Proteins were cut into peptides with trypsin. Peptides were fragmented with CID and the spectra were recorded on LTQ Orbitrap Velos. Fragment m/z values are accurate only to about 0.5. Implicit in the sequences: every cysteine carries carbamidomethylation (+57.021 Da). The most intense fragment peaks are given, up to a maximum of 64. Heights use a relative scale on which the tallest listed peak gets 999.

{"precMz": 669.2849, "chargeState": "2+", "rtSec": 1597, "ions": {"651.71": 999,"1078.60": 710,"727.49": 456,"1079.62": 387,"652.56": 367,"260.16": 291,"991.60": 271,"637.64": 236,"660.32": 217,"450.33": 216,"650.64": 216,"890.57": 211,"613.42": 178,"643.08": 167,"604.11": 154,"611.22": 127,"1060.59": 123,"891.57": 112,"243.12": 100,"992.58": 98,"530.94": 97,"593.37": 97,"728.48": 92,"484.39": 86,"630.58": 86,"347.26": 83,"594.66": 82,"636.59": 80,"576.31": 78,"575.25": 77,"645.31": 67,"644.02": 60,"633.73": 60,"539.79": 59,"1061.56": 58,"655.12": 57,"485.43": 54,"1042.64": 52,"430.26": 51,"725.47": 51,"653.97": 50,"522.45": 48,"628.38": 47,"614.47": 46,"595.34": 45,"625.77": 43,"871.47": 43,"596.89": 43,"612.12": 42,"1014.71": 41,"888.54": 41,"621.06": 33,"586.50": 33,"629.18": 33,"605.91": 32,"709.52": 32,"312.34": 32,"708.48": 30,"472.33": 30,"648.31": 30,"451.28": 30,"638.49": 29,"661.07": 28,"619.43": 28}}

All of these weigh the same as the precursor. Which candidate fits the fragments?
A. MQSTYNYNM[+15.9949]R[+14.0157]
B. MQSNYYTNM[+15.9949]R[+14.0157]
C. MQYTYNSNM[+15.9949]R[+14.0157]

A, which is MQSTYNYNM[+15.9949]R[+14.0157].

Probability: 99%
Fragment matches:
- 450.33: y3
- 613.42: y4
- 727.49: y5
- 890.57: y6
- 991.60: y7
- 1078.60: y8
- 604.11: y9^2+
- 260.16: b2
- 347.26: b3
- 725.47: b6
- 888.54: b7
- 1060.59: y8-H2O
- 530.94: y8-H2O^2+
- 243.12: b2-NH3
- 430.26: b4-H2O
- 593.37: b5-H2O
- 708.48: b6-NH3
- 871.47: b7-NH3
- 660.32: precursor-H2O^2+
- 451.28: y3 13C
- 614.47: y4 13C
- 728.48: y5 13C
- 891.57: y6 13C
- 992.58: y7 13C
- 1079.62: y8 13C